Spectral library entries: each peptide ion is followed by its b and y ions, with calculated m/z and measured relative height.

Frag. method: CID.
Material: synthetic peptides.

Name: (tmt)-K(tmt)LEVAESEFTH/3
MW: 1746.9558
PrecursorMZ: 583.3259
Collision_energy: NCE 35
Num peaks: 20
257.124 6 y(2)
294.218 1 b(1)++
350.760 1 b(2)++
404.193 4 y(3)
415.281 15 b(3)++
464.815 7 b(4)++
500.334 7 b(5)++
564.855 25 b(6)++
608.371 14 b(7)++
620.267 3 y(5)
672.892 97 b(8)++
700.512 1 b(2)
746.427 90 b(9)++
796.950 100 b(10)++
820.347 2 y(7)
829.555 1 b(3)
919.416 2 y(8)
928.623 1 b(4)
999.660 1 b(5)
1128.703 1 b(6)

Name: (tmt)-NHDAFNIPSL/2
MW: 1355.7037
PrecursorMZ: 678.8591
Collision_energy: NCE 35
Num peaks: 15
219.134 2 y(2)
316.187 44 y(3)
407.706 2 b(5)++
429.271 3 y(4)
464.727 32 b(6)++
507.256 9 y(9)++
521.269 29 b(7)++
569.796 4 b(8)++
596.299 3 b(3)
613.312 7 b(9)++
667.336 2 b(4)
814.405 4 b(5)
928.447 6 b(6)
1013.505 2 y(9)
1041.531 100 b(7)

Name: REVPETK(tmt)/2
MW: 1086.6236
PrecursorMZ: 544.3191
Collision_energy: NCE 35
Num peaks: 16
241.640 1 b(4)++
286.151 21 b(2)
352.213 18 y(4)++
356.685 12 b(6)++
376.276 32 y(1)
385.219 24 b(3)
401.747 7 y(5)++
466.269 10 y(6)++
477.323 72 y(2)
482.272 13 b(4)
606.366 6 y(3)
611.315 43 b(5)
703.419 100 y(4)
712.362 9 b(6)
802.487 38 y(5)
931.530 72 y(6)

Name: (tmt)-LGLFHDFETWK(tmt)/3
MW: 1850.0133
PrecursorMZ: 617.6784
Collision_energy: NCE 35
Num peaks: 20
376.276 29 y(1)
399.247 15 b(5)++
400.276 5 b(2)
456.761 76 b(6)++
513.360 10 b(3)
530.295 42 b(7)++
562.355 51 y(2)
594.816 100 b(8)++
596.303 18 y(7)++
645.340 37 b(9)++
660.428 33 b(4)
663.403 57 y(3)
738.380 5 b(10)++
754.890 1 y(10)++
792.445 28 y(4)
797.487 8 b(5)
912.514 6 b(6)
939.514 18 y(5)
1054.541 10 y(6)
1059.583 1 b(7)